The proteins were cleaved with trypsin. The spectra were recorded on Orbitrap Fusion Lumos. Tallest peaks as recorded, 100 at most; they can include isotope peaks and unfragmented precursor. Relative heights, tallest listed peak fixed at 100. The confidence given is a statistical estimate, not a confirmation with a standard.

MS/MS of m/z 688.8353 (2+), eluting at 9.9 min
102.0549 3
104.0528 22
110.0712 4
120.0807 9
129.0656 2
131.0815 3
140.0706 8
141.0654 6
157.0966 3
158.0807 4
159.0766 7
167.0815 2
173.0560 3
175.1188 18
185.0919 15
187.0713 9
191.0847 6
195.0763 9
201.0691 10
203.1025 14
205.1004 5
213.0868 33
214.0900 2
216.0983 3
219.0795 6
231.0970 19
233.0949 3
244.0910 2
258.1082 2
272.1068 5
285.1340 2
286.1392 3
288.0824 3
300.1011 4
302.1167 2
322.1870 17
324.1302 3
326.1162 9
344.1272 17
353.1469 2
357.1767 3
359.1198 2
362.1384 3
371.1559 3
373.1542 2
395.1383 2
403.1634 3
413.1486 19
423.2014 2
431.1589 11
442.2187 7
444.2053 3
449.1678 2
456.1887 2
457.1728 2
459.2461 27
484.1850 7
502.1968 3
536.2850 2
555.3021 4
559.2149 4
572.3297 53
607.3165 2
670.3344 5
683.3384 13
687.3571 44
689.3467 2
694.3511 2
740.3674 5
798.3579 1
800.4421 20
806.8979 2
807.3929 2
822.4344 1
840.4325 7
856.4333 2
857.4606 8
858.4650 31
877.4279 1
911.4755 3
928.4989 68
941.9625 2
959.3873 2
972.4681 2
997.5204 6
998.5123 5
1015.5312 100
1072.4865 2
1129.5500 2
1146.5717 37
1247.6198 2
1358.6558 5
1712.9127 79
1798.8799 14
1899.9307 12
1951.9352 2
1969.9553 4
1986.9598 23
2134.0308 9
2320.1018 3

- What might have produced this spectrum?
  ETMSAGLDIHFR
Conf.: very high

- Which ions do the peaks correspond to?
  - y1, 175.1188
- y2, 322.1870
- y3, 459.2461
- y4, 572.3297
- y6, 800.4421
- y7, 857.4606
- y8, 928.4989
- y9, 1015.5312
- y10, 1146.5717
- y11, 1247.6198
- b2, 231.0970
- b3, 362.1384
- b4, 449.1678
- y3-NH3, 442.2187
- y4-NH3, 555.3021
- y5-NH3, 670.3344
- y7-NH3, 840.4325
- y8-NH3, 911.4755
- y9-H2O, 997.5204
- y10-NH3, 1129.5500
- b2-H2O, 213.0868
- b3-H2O, 344.1272
- b4-H2O, 431.1589
- b5-H2O, 502.1968
- b6-H2O, 559.2149
- a1, 102.0549
- a2, 203.1025
- int. AG, 129.0656
- int. SA-CO, 131.0815
- int. SA-H2O, 141.0654
- int. SA, 159.0766
- int. MS-CO, 191.0847
- int. MS-H2O, 201.0691
- int. TM-CO, 205.1004
- int. SAG, 216.0983
- int. MS, 219.0795
- int. TM, 233.0949
- int. HF, 285.1340
- int. GLD, 286.1392
- int. AGLD, 357.1767
- imm(M), 104.0528
- imm(H), 110.0712
- imm(F), 120.0807
- b2-H2O+i, 214.0900

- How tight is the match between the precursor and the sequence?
  m/z calculated: 688.8350. Resulting error: +0.4 ppm.

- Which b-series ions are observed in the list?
  b2, b3 and b4.